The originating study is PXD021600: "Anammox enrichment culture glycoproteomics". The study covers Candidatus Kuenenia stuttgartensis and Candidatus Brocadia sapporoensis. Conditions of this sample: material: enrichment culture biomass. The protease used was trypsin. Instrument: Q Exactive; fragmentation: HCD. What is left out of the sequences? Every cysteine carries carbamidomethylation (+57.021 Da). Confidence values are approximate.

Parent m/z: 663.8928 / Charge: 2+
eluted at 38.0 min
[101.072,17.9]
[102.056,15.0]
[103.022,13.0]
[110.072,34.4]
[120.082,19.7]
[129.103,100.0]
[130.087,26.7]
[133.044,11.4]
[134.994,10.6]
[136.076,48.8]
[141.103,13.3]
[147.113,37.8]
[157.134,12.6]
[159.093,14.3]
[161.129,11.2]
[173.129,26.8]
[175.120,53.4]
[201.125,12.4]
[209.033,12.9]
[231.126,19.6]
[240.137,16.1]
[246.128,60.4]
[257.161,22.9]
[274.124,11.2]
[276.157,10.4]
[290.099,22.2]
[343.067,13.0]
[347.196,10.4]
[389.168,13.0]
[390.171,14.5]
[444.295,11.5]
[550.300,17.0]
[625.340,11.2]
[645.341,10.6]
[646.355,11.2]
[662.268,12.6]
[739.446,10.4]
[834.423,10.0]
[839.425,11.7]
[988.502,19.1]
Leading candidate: KGAALNAIQIAEK - 0.90
Formula: C58H103N17O18 | Calculated monoisotopic mass: 1325.7667 Da | Cleavages seen: 5 of 12 | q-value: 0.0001 | Taxon: Kuenenia stuttgartiensis | Measured neutral mass: 1325.771 Da | Order taken from the database: K1-A3, A4-I8, Q9-I10
Annotated peaks:
* 147.113 = y(1)
* 276.157 = y(2)
* 347.196 = y(3)
* 257.161 = b(3)
* 739.446 = b(8)
* 129.103 = y(1)-18
* 130.087 = y(1)-17
* 240.137 = b(3)-17
* 101.072 = Imm-Q
* 102.056 = Imm-E